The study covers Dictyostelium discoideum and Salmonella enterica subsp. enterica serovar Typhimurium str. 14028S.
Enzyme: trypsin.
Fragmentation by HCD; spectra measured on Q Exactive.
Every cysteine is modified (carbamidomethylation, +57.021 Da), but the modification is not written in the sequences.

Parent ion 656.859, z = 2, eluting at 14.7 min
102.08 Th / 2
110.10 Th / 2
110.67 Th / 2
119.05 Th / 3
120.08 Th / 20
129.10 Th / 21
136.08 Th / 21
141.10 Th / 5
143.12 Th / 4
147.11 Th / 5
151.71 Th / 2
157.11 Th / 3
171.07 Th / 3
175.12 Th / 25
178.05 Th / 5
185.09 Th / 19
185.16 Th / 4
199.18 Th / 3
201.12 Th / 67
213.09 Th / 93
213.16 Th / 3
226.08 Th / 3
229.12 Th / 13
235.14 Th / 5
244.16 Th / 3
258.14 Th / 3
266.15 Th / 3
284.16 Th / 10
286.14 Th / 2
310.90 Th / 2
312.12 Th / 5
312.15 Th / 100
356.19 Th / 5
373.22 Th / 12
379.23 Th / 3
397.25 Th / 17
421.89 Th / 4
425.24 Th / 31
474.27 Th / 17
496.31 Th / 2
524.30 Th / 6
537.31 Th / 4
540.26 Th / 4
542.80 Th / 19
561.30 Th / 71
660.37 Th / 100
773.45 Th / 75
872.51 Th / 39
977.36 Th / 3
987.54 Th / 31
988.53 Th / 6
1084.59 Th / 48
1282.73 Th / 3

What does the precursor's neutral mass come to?
Neutral mass = 2 × (m/z − 1.00728) = 1311.703 Da.

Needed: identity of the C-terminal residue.
Residue: arginine (R).

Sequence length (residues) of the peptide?
Length: 12 residues.

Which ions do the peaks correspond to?
175.12 is y1 +R, 373.22 is y3 +PT, 474.27 is y4 +T, 561.30 is y5 +S, 660.37 is y6 +V, 773.45 is y7 +I, 872.51 is y8 +V, 987.54 is y9 +D, 1084.59 is y10 +P, 542.80 is y10^2, 229.12 is b2 +DI, 540.26 is b5 +PDV, 157.11 is y1-H2O, 356.19 is y3-NH3, 201.12 is a2, 185.09 is int. PD-CO, 185.16 is int. VI-CO, 213.09 is int. PD, 213.16 is int. VI, 312.15 is int. PDV, 425.24 is int. IPDV, 524.30 is int. PDVIV

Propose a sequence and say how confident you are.
DIPDVIVSTPTR, probability 0.99

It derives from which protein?
Probable ATP-dependent RNA helicase ddx56 (ddx56, Q54VF1, Dictyostelium discoideum), residues 147 to 158.

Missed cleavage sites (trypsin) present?
No site was missed.

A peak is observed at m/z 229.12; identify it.
The ion b2 accounts for m/z 229.12: the first 2 residues (DI), charge 1+.